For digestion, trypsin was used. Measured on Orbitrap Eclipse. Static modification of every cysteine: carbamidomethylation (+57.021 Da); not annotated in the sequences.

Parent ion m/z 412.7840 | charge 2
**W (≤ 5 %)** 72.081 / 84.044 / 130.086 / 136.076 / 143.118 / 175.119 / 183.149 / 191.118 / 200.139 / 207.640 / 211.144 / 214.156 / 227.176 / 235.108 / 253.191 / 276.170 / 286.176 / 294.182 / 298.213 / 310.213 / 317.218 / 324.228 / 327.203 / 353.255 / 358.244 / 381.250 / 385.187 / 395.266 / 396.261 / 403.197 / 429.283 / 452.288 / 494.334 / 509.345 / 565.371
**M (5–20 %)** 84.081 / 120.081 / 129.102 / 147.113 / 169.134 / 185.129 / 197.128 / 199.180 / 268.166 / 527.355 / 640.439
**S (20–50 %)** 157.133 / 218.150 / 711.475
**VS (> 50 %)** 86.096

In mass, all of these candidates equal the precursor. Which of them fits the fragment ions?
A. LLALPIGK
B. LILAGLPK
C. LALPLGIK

Answer: C
The b and y ion matches total 7 for A, 4 for B and 9 for C.

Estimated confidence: 0.99
What each peak is: y1 (147.113); y3 (317.218); y5 (527.355); y6 (640.439); y7 (711.475); b2 (185.129); b3 (298.213); b4 (395.266); b6 (565.371); y1-H2O (129.102); y1-NH3 (130.086); a2 (157.133); int. LP-CO (183.149); int. LP (211.144); int. PLG (268.166); int. LPL (324.228); int. LPLG (381.250); immonium K-NH3 (84.081); immonium L/I (86.096)